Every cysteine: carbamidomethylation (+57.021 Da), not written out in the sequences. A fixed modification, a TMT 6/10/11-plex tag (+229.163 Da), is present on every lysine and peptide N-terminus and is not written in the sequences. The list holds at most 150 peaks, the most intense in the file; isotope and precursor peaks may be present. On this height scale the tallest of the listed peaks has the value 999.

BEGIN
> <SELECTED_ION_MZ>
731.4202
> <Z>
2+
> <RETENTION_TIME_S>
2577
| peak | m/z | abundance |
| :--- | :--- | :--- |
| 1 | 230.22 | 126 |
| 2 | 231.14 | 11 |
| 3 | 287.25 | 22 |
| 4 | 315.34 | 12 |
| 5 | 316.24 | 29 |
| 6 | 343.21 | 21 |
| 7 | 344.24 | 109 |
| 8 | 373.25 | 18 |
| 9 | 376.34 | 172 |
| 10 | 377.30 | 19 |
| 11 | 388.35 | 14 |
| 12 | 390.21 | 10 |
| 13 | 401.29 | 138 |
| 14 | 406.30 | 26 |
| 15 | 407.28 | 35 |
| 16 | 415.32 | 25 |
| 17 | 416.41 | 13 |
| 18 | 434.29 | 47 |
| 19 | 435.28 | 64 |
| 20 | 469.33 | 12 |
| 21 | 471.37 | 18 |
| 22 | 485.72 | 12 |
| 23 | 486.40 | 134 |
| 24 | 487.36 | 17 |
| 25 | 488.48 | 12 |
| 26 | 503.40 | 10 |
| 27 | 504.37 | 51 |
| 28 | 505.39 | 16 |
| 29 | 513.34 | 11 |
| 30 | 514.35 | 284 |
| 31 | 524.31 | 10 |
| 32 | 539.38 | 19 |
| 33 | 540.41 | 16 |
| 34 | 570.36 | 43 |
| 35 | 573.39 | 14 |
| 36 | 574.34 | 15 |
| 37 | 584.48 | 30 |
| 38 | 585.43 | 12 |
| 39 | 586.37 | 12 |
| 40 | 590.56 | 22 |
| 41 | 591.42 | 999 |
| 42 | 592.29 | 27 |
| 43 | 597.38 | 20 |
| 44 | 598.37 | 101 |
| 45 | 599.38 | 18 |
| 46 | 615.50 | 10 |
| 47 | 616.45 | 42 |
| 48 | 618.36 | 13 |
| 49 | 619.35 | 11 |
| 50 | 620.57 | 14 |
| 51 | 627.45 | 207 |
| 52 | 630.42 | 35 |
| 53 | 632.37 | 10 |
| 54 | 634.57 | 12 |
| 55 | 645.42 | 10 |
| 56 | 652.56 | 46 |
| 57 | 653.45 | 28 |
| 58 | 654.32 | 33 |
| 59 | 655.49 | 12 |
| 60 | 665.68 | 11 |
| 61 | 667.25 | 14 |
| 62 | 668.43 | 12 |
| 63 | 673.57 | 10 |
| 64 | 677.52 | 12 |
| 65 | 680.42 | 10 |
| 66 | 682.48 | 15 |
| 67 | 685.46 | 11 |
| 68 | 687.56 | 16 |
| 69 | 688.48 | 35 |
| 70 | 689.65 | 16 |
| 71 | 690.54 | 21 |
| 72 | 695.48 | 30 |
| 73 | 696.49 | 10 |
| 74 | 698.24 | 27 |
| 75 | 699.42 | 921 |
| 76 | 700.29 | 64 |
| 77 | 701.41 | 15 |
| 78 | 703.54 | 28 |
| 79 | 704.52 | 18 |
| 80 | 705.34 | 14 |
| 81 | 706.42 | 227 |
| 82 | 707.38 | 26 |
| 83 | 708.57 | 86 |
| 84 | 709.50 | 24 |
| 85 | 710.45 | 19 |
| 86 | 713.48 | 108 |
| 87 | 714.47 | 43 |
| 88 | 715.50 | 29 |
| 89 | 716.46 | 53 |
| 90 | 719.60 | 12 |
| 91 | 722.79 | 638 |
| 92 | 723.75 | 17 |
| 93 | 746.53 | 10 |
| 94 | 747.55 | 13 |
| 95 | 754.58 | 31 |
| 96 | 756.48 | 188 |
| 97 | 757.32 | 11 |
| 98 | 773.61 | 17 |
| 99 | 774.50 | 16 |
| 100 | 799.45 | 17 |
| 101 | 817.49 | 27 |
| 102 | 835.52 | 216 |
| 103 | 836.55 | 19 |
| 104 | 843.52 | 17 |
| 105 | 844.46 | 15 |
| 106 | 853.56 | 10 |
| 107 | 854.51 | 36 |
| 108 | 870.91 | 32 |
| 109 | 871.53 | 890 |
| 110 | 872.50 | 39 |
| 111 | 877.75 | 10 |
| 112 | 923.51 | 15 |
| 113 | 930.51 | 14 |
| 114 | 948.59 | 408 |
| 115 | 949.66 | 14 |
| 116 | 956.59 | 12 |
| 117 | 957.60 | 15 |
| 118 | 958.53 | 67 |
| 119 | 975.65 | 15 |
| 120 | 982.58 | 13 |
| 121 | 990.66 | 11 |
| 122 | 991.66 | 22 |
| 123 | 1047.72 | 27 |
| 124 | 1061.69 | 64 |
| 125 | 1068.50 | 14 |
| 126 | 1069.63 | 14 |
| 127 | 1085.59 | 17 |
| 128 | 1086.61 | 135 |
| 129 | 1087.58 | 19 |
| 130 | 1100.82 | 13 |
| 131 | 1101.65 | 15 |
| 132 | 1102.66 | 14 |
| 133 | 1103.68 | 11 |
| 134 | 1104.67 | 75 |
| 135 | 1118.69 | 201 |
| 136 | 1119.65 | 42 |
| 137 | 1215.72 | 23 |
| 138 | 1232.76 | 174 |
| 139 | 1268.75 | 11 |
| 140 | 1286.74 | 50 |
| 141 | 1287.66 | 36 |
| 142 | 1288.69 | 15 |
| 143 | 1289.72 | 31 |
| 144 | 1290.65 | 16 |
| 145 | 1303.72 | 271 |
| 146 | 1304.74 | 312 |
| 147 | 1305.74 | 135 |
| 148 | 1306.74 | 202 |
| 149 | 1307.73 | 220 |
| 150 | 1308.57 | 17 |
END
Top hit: NGILEDSQK
Est. probability: 0.99
Competing matches: nothing close
Modified residues: only the fixed ones
Precursor error: +1.2 ppm
Bonds covered: 8 of 8
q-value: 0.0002
Protein match: Zinc finger CCCH domain-containing protein 13 (ZC3H13, Q5T200)
Location: 1050-1058
Species: Homo sapiens
Residues the ladder does not order: none
Ions assigned: y3 = 591.42; b6 = 871.53; prec-H2O^2 = 722.79; y6 = 948.59; b3 = 514.35; y4 = 706.42; y5 = 835.52; b4 = 627.45; y8 = 1118.69; b5 = 756.48; y1 = 376.34; b2 = 401.29; b8 = 1086.61; a3 or y2-H2O = 486.40; b1 = 344.24; b7 = 958.53; y7 = 1061.69; y2 = 504.37; y8+i = 1119.65; b6+i = 872.50; b6-NH3 = 854.51; y4-H2O = 688.48; a1 = 316.24; y3+i = 592.29; y5-H2O = 817.49; y4+i = 707.38; y5+i = 836.55; y1+i = 377.30; b8+i = 1087.58; y4-H2O+i = 689.65; y2+i = 505.39; y6+i = 949.66; b5+i = 757.32

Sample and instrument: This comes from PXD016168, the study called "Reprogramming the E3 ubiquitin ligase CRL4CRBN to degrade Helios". The biological material was derived from Homo sapiens. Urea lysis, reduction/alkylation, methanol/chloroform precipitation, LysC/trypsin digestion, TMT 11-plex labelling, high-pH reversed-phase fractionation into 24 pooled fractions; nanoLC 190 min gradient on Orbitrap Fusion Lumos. The sample: run type: fraction series; strain: Jurkat; material: cells; health: T-cell acute lymphoblastic leukemia cell line; time: 4 hours; tmt channels: vehicle (DMSO) x3, ALV1 1 µM, ALV2 1 µM; fraction: 9. Enzyme: trypsin. Acquisition: CID on Orbitrap Fusion Lumos. Expect fragment mass errors of up to 0.5 m/z.